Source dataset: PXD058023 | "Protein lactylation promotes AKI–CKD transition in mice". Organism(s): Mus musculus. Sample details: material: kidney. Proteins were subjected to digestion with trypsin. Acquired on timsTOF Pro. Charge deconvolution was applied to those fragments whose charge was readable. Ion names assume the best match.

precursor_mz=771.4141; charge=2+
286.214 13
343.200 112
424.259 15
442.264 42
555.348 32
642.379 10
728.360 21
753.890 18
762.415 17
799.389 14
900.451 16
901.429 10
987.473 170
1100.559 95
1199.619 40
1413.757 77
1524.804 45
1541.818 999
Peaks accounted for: 1541.818: prec, 987.473: y9, 343.200: b3, 1100.559: y10, 1413.757: y12, 442.264: b4, 1199.619: y11, 555.348: b5, 728.360: y6, 762.415: prec-H2O²⁺, 900.451: y8, 424.259: b4-H2O, 799.389: y7, 642.379: b6
Proposed peptides:
1. GAK[hydroxyisobutyryl]VISTAHSLEDK (0.90)
Chemical formula: C66H112N18O24 | Theoretical neutral mass: 1540.8097 Da | Bonds covered: 7 of 13 | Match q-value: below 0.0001 | Observed mass: 1540.814 Da